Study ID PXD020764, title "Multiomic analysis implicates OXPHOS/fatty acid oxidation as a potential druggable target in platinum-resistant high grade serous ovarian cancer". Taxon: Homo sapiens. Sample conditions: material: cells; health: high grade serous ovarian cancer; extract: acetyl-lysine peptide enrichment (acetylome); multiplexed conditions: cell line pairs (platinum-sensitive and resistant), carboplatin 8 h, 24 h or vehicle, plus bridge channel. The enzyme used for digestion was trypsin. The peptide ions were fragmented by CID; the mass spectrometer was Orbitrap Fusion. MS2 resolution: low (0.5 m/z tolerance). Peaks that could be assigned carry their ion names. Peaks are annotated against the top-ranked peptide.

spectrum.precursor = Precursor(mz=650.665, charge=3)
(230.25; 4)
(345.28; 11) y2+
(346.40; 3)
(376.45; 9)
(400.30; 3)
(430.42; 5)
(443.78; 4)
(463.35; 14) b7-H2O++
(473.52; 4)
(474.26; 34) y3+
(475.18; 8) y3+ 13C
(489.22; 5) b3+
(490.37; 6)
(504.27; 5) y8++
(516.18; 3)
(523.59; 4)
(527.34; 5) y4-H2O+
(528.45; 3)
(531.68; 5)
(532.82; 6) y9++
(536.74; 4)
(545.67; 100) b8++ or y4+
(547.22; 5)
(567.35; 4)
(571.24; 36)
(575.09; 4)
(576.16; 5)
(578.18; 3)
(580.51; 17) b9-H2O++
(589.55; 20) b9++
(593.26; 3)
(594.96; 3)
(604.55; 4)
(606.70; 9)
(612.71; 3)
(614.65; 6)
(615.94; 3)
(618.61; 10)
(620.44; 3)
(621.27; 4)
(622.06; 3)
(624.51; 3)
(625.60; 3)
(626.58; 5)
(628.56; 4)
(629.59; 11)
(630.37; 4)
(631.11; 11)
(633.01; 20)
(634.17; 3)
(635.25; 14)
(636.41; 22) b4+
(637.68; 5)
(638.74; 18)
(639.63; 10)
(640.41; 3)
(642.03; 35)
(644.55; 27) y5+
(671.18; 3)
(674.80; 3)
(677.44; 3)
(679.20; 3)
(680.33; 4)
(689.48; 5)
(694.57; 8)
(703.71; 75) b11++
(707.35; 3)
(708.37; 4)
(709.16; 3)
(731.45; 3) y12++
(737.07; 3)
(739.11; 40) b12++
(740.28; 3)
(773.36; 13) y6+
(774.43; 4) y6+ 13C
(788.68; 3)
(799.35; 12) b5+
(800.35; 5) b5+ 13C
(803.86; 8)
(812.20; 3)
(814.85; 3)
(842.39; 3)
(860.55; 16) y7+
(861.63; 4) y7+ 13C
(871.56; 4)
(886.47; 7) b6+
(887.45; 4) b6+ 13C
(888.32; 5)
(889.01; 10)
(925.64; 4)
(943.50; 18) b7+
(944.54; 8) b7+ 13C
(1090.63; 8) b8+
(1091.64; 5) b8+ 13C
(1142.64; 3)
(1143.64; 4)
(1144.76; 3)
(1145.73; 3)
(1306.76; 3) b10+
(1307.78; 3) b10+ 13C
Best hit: (tmt)-TTGFYSGFSEVAEK(ac)R (confident)
Modified residues: a TMT 6/10/11-plex tag on the N-terminus and acetylation on K14; Backbone bonds with an ion: 11 of 14; Protein match: AT-rich interactive domain-containing protein 4B (ARID4B, Q4LE39); Protein positions: 891-905; Species: Homo sapiens; Precursor neutral mass: 1948.973 Da